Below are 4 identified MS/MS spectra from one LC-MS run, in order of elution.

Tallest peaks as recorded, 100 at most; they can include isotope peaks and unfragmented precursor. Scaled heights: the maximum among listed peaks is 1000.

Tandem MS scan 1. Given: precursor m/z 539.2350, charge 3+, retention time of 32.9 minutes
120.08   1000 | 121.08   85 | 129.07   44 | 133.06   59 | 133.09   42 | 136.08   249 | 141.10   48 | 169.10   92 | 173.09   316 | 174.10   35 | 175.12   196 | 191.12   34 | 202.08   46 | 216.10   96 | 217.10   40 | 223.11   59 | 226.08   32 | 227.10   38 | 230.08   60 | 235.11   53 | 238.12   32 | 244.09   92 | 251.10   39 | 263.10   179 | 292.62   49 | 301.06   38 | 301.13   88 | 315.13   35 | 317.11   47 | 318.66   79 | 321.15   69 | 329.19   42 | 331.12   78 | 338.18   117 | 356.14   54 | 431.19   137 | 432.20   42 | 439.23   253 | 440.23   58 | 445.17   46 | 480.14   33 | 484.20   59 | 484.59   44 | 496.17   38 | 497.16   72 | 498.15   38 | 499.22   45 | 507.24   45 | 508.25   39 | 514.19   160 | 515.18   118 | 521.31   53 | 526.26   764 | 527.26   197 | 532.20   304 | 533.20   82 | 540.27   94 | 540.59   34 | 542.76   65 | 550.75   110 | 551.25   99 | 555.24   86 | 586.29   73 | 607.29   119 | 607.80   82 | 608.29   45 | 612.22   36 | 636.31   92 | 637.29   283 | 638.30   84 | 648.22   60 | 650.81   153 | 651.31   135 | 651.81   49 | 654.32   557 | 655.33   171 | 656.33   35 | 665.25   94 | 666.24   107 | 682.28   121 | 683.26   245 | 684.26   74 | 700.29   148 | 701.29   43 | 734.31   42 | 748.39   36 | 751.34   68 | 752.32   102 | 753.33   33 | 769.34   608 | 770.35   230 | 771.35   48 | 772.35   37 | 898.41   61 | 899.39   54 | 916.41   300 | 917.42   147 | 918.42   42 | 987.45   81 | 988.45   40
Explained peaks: 120.08 is imm(F); 121.08 is imm(F) isotope; 136.08 is imm(Y); 141.10 is PA-28 internal; 169.10 is PA internal; 175.12 is y1; 202.08 is NS internal; 216.10 is b2; 230.08 is ND internal; 235.11 is FD-28 internal; 244.09 is DQ internal; 263.10 is FD internal; 317.11 is DNS internal; 318.66 is y5-18^2+; 321.15 is y2-17; 331.12 is b3; 338.18 is y2; 431.19 is PAFD internal; 432.20 is PAFD internal isotope; 439.23 is y3; 440.23 is y3 isotope; 445.17 is b4; 508.25 is y4-18; 514.19 is b5-18; 515.18 is b5-17; 526.26 is y4; 527.26 is y4 isotope; 532.20 is b5; 533.20 is b5 isotope; 542.76 is y9^2+; 612.22 is b6-17; 636.31 is y5-18; 637.29 is y5-17; 638.30 is y5-17 isotope; 654.32 is y5; 655.33 is y5 isotope; 656.33 is y5 2nd isotope; 682.28 is b7-18; 683.26 is b7-17; 684.26 is b7-17 isotope; 700.29 is b7; 701.29 is b7 isotope; 751.34 is y6-18; 752.32 is y6-17; 753.33 is y6-17 isotope; 769.34 is y6; 770.35 is y6 isotope; 771.35 is y6 2nd isotope; 772.35 is y6 3rd isotope; 898.41 is y7-18; 899.39 is y7-17; 916.41 is y7; 917.42 is y7 isotope; 918.42 is y7 2nd isotope; 987.45 is y8; 988.45 is y8 isotope
Sequence: TNDNSPAFDQSTYR - very strong
Modifications: none | Error: -4.9 ppm | Bonds covered: 12 of 13

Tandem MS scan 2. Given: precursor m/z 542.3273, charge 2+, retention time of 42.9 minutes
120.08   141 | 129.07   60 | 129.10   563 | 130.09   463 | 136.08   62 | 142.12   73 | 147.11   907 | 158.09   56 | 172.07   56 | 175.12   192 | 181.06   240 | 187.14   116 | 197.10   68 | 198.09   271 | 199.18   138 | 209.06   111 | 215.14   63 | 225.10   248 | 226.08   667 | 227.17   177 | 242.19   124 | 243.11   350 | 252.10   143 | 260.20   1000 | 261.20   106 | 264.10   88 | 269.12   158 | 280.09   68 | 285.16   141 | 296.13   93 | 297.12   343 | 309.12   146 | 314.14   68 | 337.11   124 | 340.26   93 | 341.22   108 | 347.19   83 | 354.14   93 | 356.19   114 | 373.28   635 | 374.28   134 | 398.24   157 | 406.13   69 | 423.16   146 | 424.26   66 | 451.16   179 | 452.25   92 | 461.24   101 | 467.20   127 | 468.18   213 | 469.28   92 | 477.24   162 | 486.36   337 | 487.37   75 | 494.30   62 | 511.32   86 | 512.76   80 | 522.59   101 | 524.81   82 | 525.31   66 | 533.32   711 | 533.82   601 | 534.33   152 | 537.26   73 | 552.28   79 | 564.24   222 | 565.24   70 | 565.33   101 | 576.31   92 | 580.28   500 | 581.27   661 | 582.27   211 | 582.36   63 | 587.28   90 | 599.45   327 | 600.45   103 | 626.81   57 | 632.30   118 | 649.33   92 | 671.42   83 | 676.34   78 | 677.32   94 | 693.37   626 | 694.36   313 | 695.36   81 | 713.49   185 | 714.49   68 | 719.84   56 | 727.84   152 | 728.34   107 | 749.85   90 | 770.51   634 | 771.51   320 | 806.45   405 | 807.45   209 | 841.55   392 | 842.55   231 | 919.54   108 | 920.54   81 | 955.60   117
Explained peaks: 129.07 is AG internal; 129.10 is y1-18; 130.09 is y1-17; 147.11 is y1; 172.07 is GN internal; 199.18 is LI-28 internal; 225.10 is b2-18; 226.08 is b2-17; 227.17 is LI internal; 242.19 is y2-18; 243.11 is b2; 260.20 is y2; 261.20 is y2 isotope; 285.16 is GNL internal; 296.13 is b3-18; 297.12 is b3-17; 314.14 is b3; 340.26 is LII internal; 341.22 is NLI internal; 354.14 is b4-17; 356.19 is AGNL internal; 373.28 is y3; 374.28 is y3 isotope; 398.24 is GNLI internal; 467.20 is b5-18; 468.18 is b5-17; 486.36 is y4; 487.37 is y4 isotope; 533.32 is p-18^2+; 533.82 is p-18^2+ isotope; 534.33 is p-18^2+ 2nd isotope; 580.28 is b6-18; 581.27 is b6-17; 582.27 is b6-17 isotope; 599.45 is y5; 600.45 is y5 isotope; 693.37 is b7-18; 713.49 is y6; 714.49 is y6 isotope; 770.51 is y7; 771.51 is y7 isotope; 806.45 is b8-18; 807.45 is b8-18 isotope; 841.55 is y8; 842.55 is y8 isotope; 919.54 is b9-18; 920.54 is b9-18 isotope; 955.60 is y9
Sequence: QNAGNLIILK - very strong
Modifications: none | Error: -4.4 ppm | Bonds covered: 9 of 9

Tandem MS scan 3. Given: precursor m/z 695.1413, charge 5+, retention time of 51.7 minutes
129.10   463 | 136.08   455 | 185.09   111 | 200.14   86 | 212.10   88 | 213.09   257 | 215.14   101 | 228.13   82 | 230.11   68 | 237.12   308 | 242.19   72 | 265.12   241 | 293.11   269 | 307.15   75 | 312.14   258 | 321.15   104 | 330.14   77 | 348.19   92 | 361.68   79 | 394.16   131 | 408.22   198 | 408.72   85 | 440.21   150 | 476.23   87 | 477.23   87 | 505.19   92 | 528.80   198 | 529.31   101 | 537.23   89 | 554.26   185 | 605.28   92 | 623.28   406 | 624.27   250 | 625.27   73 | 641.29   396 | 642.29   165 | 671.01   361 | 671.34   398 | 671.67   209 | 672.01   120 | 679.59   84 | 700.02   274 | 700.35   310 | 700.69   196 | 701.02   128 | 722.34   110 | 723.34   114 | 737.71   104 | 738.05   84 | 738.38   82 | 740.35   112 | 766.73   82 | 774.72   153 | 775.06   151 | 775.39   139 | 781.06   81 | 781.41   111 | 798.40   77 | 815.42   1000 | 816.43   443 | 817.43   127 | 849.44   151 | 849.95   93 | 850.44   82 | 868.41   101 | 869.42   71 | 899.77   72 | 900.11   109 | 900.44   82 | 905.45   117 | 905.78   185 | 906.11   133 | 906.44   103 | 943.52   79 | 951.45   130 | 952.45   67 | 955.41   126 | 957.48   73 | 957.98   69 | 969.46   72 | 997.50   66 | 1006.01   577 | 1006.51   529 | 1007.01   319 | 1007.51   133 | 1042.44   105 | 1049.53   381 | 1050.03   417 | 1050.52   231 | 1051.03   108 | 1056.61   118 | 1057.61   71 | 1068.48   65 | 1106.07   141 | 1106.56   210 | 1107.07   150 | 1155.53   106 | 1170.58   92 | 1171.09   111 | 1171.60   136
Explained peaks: 129.10 is y1-18; 136.08 is imm(Y); 185.09 is a2; 200.14 is VQ-28 internal; 213.09 is b2; 228.13 is VQ internal; 230.11 is y4-18^2+; 237.12 is TY-28 internal; 242.19 is LK internal; 265.12 is TY internal; 293.11 is YE internal; 330.14 is GANS internal; 348.19 is y3; 394.16 is TYE internal; 408.22 is y7^2+; 408.72 is y7^2+ isotope; 440.21 is b5; 477.23 is y4; 528.80 is y9^2+; 529.31 is y9^2+ isotope; 537.23 is b6-17; 554.26 is b6; 605.28 is y5; 623.28 is b7-18; 641.29 is b7; 642.29 is b7 isotope; 671.01 is y17^3+; 671.34 is y17^3+ isotope; 671.67 is y17^3+ 2nd isotope; 672.01 is y17^3+ 3rd isotope; 700.02 is y18^3+; 700.35 is y18^3+ isotope; 700.69 is y18^3+ 2nd isotope; 701.02 is y18^3+ 3rd isotope; 722.34 is b8-18; 723.34 is b8-17; 737.71 is y19^3+; 738.05 is y19^3+ isotope; 738.38 is y19^3+ 2nd isotope; 740.35 is b8; 798.40 is y7-17; 815.42 is y7; 816.43 is y7 isotope; 817.43 is y7 2nd isotope; 849.44 is y14^2+; 849.95 is y14^2+ isotope; 850.44 is y14^2+ 2nd isotope; 868.41 is b9; 869.42 is b9 isotope; 905.45 is y15-17^2+; 943.52 is y8; 951.45 is b10-18; 952.45 is b10-18 isotope; 957.48 is y16^2+; 957.98 is y16^2+ isotope; 969.46 is b10; 997.50 is y17-17^2+; 1006.01 is y17^2+; 1006.51 is y17^2+ isotope; 1007.01 is y17^2+ 2nd isotope; 1007.51 is y17^2+ 3rd isotope; 1049.53 is y18^2+; 1050.03 is y18^2+ isotope; 1050.52 is y18^2+ 2nd isotope; 1051.03 is y18^2+ 3rd isotope; 1106.07 is y19^2+; 1106.56 is y19^2+ isotope; 1107.07 is y19^2+ 2nd isotope; 1170.58 is y20^2+; 1171.09 is y20^2+ isotope; 1171.60 is y20^2+ 2nd isotope
Sequence: PDVGANSVQTYELSPSEHFELDLKPLQENSK - very strong
Modifications: none | Error: -4.0 ppm | Bonds covered: 19 of 30

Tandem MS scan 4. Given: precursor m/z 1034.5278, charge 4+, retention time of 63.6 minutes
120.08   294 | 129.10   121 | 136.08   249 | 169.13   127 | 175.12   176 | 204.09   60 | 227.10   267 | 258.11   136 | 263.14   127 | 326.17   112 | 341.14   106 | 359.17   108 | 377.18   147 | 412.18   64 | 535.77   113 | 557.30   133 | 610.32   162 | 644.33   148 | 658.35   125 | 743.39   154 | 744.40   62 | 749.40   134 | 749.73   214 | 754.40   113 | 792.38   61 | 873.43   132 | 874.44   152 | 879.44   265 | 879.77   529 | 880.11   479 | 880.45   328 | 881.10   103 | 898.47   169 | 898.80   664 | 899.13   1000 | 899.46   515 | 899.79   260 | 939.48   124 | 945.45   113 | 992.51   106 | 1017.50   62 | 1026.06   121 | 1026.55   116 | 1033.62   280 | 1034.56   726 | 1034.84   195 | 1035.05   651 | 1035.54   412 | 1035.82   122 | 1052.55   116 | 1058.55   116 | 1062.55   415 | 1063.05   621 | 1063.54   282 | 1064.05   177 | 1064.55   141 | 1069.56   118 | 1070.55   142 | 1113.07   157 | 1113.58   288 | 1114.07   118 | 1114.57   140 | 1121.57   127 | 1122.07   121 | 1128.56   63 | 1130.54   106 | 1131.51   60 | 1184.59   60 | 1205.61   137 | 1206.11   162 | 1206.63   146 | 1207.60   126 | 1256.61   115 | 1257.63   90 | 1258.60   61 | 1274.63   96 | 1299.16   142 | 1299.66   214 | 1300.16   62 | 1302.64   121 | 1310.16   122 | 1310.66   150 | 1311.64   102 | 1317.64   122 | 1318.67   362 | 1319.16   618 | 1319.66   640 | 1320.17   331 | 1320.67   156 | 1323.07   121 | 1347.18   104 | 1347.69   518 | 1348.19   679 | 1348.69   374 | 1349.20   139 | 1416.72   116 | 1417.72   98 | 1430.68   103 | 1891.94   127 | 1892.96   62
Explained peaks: 129.10 is y1-18; 136.08 is imm(Y); 326.17 is PEV internal; 341.14 is PEN internal; 412.18 is b4; 610.32 is b6; 658.35 is y6; 879.44 is y25^3+; 879.77 is y25^3+ isotope; 880.11 is y25^3+ 2nd isotope; 880.45 is y25^3+ 3rd isotope; 939.48 is b9; 1052.55 is b10; 1062.55 is y20^2+; 1063.05 is y20^2+ isotope; 1063.54 is y20^2+ 2nd isotope; 1064.05 is y20^2+ 3rd isotope; 1113.07 is y21^2+; 1113.58 is y21^2+ isotope; 1114.07 is y21^2+ 2nd isotope; 1114.57 is y21^2+ 3rd isotope; 1205.61 is y23^2+; 1206.11 is y23^2+ isotope; 1302.64 is b12; 1310.16 is y25-17^2+; 1310.66 is y25-17^2+ isotope; 1318.67 is y25^2+; 1319.16 is y25^2+ isotope; 1319.66 is y25^2+ 2nd isotope; 1320.17 is y25^2+ 3rd isotope; 1416.72 is y27^2+; 1891.94 is b18-18; 1892.96 is b18-18 isotope
Sequence: NAPEVVLTDLYSPVPENATPNTIVAVLSVNDQDSGPNRK isolated at M+1 - strong
Modifications: none | Bonds covered: 10 of 38

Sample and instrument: The specimen is from Homo sapiens. Fragmentation | HCD.